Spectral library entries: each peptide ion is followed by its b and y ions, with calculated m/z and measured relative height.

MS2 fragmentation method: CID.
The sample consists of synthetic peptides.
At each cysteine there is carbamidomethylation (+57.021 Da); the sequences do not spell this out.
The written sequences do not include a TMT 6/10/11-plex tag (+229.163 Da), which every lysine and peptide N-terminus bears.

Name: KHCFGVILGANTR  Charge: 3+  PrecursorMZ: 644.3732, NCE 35
-----
[231.13 2] y4++
[259.64 1] y5++
[276.17 2] y2
[294.22 6] b1++
[316.18 1] y6++
[362.75 19] b2++
[372.72 7] y7++
[390.21 2] y3
[442.76 36] b3++
[461.25 5] y4
[516.30 29] b4++
[518.27 36] y5
[524.30 3] y10++
[544.81 60] b5++
[587.43 25] b1
[594.34 100] b6++
[604.32 7] y11++
[631.35 39] y6
[650.88 46] b7++
[672.85 8] y12++
[707.43 46] b8++
[724.49 6] b2
[735.94 16] b9++
[744.44 41] y7
[771.45 12] b10++
[828.48 22] b11++
[843.50 13] y8
[879.00 17] b12++
[884.52 4] b3
[900.53 29] y9
[1031.59 1] b4
[1047.59 21] y10
[1088.61 3] b5
[1187.68 2] b6
[1207.63 10] y11
[1344.68 5] y12
-----

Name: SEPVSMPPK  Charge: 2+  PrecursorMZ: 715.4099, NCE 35
-----
[317.20 12] b1
[376.28 42] y1
[446.24 55] b2
[473.33 14] y2
[543.30 4] b3
[570.38 100] y3
[642.37 16] b4
[729.40 24] b5
[788.45 17] y5
[860.44 62] b6
[887.52 3] y6
[957.49 3] b7
[984.57 72] y7
[1113.62 4] y8
-----

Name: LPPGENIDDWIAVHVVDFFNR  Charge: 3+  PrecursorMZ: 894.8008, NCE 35
-----
[289.16 1] y2
[343.25 27] b1
[436.23 3] y3
[440.31 1] b2
[517.26 18] y8++
[537.36 2] b3
[566.80 5] y9++
[583.30 68] y4
[594.38 2] b4
[602.32 7] y10++
[658.86 2] y11++
[698.33 17] y5
[723.42 16] b5
[751.90 24] y12++
[797.39 44] y6
[809.41 15] y13++
[837.47 15] b6
[866.93 11] y14++
[896.46 2] y7
[923.47 2] y15++
[943.50 32] b15++
[950.55 5] b7
[993.04 19] b16++
[1033.52 49] y8
[1050.55 42] b17++
[1065.58 12] b8
[1073.52 4] y18++
[1122.05 3] y19++
[1124.09 6] b18++
[1132.59 17] y9
[1170.57 100] y20++
[1180.60 44] b9
[1197.62 5] b19++
[1203.63 37] y10
[1254.64 3] b20++
[1316.71 9] y11
[1366.68 12] b10
[1479.77 7] b11
[1502.79 3] y12
[1550.81 6] b12
[1617.82 1] y13
[1649.87 16] b13
[1732.84 2] y14
-----

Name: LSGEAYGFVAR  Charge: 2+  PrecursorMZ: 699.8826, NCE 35
-----
[246.16 2] y2
[343.25 36] b1
[345.22 3] y3
[430.29 17] b2
[487.31 7] b3
[492.29 4] y4
[549.31 12] y5
[616.35 53] b4
[687.39 26] b5
[712.38 12] y6
[783.41 51] y7
[850.45 23] b6
[907.47 49] b7
[912.46 7] y8
[969.48 29] y9
[1054.54 41] b8
[1056.51 100] y10
[1153.61 29] b9
[1224.65 30] b10
-----

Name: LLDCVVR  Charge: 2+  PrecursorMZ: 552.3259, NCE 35
-----
[175.12 8] y1
[343.25 13] b1
[373.26 2] y3
[456.34 11] b2
[533.29 100] y4
[571.37 84] b3
[648.31 9] y5
[731.40 14] b4
[761.40 15] y6
[830.46 24] b5
[929.53 22] b6
-----

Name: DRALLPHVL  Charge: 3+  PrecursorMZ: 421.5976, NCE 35
-----
[231.17 4] y2
[345.20 38] b1
[399.76 4] b5++
[448.28 12] b6++
[516.81 100] b7++
[566.35 5] b8++
-----

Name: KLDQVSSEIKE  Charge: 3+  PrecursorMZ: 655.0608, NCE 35
-----
[294.22 2] b1++
[350.76 3] b2++
[408.27 100] b3++
[472.30 23] b4++
[505.32 10] y2
[521.84 21] b5++
[565.35 14] b6++
[574.82 2] y8++
[587.43 2] b1
[608.87 5] b7++
[618.40 11] y3
[673.39 18] b8++
[729.93 6] b9++
[747.45 4] y4
[815.54 3] b3
[834.48 10] y5
[921.51 18] y6
[943.60 2] b4
[1020.58 5] y7
[1042.67 1] b5
[1148.64 15] y8
-----

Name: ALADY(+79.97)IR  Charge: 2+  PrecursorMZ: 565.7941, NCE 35
-----
[175.12 12] y1
[288.20 2] y2
[301.21 23] b1
[359.15 3] y5++
[414.29 27] b2
[415.69 5] y6++
[485.33 15] b3
[531.23 87] y3
[600.36 100] b4
[646.26 10] y4
[717.30 31] y5
[830.38 29] y6
[843.39 34] b5
[956.47 35] b6
-----

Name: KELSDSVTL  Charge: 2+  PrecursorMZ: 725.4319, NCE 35
-----
[233.15 1] y2
[458.80 3] b4++
[516.31 100] b5++
[559.83 57] b6++
[587.43 3] b1
[609.36 63] b7++
[659.88 47] b8++
[829.55 2] b3
[916.59 1] b4
[1031.61 3] b5
[1118.65 3] b6
[1217.71 4] b7
-----

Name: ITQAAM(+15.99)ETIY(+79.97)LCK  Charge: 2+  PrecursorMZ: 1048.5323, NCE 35
-----
[343.25 16] b1
[376.28 20] y1
[444.30 12] b2
[536.31 22] y2
[572.36 32] b3
[643.40 35] b4
[649.39 24] y3
[691.82 1] y8++
[714.43 50] b5
[762.86 2] y10++
[826.88 1] y11++
[861.47 18] b6
[877.41 4] y12++
[892.42 46] y4
[990.51 100] b7
[1005.50 26] y5
[1091.56 12] b8
[1106.55 42] y6
[1204.64 16] b9
[1235.59 7] y7
[1382.63 14] y8
[1447.67 9] b10
[1453.67 19] y9
[1524.70 16] y10
[1560.76 7] b11
[1720.79 8] b12
[1753.81 17] y12
-----

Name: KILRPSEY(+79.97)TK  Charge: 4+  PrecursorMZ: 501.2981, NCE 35
-----
[294.22 3] b1++
[323.90 5] b4+++
[350.76 4] b2++
[356.25 7] b5+++
[360.68 1] y3++
[376.28 29] y1
[385.27 24] b6+++
[407.30 9] b3++
[428.28 11] b7+++
[434.89 2] y8+++
[468.72 8] y5++
[472.59 24] y9+++
[477.32 100] y2
[485.35 12] b4++
[509.29 3] b8+++
[517.24 6] y6++
[533.88 2] b5++
[542.97 4] b9+++
[577.39 6] b6++
[587.43 3] b1
[651.84 1] y8++
[700.51 2] b2
[708.38 4] y9++
[720.35 8] y3
[813.60 2] b3
[849.40 2] y4
[1033.48 1] y6
-----

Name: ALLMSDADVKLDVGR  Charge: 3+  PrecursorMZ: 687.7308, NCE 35
-----
[301.21 4] b1
[331.21 28] y3
[414.29 6] b2
[446.24 2] y4
[458.79 2] y6++
[508.33 41] y7++
[527.38 10] b3
[559.32 3] y5
[565.84 2] y8++
[601.36 38] y9++
[658.42 7] b4
[702.39 2] y11++
[745.45 3] b5
[751.94 4] b10++
[767.91 8] y12++
[808.48 6] b11++
[824.45 8] y13++
[860.47 19] b6
[865.99 100] b12++
[880.99 9] y14++
[915.53 4] b13++
[916.58 7] y6
[931.51 2] b7
[944.04 7] b14++
[1046.54 18] b8
[1145.61 1] b9
[1201.71 2] y9
-----

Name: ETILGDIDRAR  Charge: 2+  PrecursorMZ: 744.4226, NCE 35
-----
[246.16 10] y2
[359.21 11] b1
[402.26 34] y3
[458.25 2] y8++
[460.26 9] b2
[517.28 1] y4
[565.32 14] y10++
[573.34 13] b3
[621.85 6] b9++
[630.37 35] y5
[657.37 26] b10++
[686.43 17] b4
[802.42 5] y7
[858.48 100] b6
[915.50 4] y8
[971.56 4] b7
[1028.58 3] y9
[1086.59 64] b8
[1129.63 6] y10
[1242.69 3] b9
[1313.73 9] b10
-----